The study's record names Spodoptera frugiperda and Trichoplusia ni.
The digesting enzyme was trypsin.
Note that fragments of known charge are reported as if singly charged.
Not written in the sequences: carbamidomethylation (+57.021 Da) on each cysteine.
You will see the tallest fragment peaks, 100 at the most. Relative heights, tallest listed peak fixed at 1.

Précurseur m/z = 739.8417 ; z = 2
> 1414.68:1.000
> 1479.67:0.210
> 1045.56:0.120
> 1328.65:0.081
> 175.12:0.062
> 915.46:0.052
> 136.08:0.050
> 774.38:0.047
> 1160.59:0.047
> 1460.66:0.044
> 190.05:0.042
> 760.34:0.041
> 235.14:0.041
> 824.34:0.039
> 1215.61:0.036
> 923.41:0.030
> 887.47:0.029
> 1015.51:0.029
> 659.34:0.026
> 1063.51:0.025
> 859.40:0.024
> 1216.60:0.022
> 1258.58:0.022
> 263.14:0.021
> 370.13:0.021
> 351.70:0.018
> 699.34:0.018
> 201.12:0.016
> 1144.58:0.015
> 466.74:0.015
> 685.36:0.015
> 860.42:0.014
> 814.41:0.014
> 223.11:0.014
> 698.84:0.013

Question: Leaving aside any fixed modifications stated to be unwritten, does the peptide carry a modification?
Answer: The answer is yes: acetylation on the N-terminus and oxidation on M1.

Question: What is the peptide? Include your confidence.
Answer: (ac)-M(ox)EDITEEELRR [very strong]

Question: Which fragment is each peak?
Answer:
175.12  y1
190.05  b1
351.70  y5++
370.13  b3-CH4SO
466.74  y7++
685.36  y5-NH3
814.41  y6-NH3
915.46  y7-NH3
1045.56  y8
1160.59  y9

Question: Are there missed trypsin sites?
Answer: Count: 1. Location: after R10.

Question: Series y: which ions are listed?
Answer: y1, y5, y7, y8 and y9.

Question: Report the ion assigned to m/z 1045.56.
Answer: Ion: y8. m/z: 1045.56. Corresponds to the last 8 residues (ITEEELRR), charge 1+.

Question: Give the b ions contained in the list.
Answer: b1.